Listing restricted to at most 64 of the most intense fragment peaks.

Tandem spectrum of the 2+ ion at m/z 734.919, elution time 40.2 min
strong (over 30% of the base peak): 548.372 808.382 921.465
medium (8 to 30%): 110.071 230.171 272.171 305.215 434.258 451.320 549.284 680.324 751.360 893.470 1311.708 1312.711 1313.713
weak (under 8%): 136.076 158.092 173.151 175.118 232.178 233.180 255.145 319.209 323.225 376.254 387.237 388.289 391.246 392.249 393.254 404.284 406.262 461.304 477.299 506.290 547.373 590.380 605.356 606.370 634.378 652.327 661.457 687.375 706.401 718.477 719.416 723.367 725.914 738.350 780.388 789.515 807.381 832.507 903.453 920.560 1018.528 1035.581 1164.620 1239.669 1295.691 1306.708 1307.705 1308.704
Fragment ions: 451.32 is y1 +K(+304.21) | 548.37 is y2 +P | 661.46 is y3 +I | 718.48 is y4 +G | 789.52 is y5 +A | 920.56 is y6 +M | 1035.58 is y7 +D | 434.26 is b1 +(+304.21)-E | 549.28 is b2 +D | 680.32 is b3 +M | 751.36 is b4 +A | 808.38 is b5 +G | 921.47 is b6 +I | 1018.53 is b7 +P | 903.45 is b6-18 | 406.26 is a1 | 652.33 is a3 | 723.37 is a4 | 780.39 is a5 | 893.47 is a6 | 725.91 is p-18(2+) | 305.22 is intact tag
Best candidate: (+304.21)-EDMAGIPK(+304.21), confident, 99%
Modified residues: a TMTpro tag on the N-terminus and a TMTpro tag on K8 | Monoisotopic mass: 1467.8252 Da | Bond coverage: 7 of 7 | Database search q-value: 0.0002 | Species: Homo sapiens | Precursor neutral mass: 1467.823 Da | Order taken from the database: none

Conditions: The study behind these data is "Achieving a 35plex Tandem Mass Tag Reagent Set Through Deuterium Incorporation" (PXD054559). The biological material was derived from Homo sapiens. Sample details: material: cells. The protease here was trypsin. The fragmentation method was HCD.